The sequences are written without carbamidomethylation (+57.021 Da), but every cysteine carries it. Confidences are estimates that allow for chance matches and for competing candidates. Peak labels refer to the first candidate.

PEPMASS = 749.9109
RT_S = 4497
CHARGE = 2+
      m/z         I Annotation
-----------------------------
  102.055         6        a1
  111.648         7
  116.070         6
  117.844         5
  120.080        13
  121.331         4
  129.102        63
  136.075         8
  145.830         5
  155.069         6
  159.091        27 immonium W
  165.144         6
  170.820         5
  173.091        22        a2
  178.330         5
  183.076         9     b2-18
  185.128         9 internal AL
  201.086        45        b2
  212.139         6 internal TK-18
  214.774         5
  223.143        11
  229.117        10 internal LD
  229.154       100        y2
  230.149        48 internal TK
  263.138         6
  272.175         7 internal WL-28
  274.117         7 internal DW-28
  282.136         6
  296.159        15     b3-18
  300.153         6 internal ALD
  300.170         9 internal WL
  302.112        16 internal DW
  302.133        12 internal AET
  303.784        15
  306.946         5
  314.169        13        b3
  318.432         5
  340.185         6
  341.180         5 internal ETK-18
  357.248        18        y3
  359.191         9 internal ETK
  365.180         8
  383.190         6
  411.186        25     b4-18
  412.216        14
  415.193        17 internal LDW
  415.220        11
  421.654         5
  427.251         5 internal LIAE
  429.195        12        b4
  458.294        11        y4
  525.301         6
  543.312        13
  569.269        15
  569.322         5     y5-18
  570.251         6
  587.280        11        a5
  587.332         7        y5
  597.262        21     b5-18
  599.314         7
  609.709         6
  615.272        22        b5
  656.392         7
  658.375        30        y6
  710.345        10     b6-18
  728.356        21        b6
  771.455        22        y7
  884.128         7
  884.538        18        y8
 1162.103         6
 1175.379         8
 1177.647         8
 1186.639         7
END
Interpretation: EALDWLIAETKPL (99%)
Mods: none | Molecular formula: C70H111N15O21 | Precursor mass error: -0.4 ppm | Explained intensity: 66% | Backbone bonds with an ion: 10 of 12 | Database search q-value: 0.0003 | Neutral mass: 1497.807 Da | Order not fixed by the main ion series: E1-A2, P12-L13

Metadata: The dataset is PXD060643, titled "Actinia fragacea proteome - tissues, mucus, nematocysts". Species sampled: Actinia fragacea. The sample: extract: SDT buffer protein extract, trypsin digest. The protease used was trypsin. Mass spectrometer Q Exactive HF, fragmentation HCD.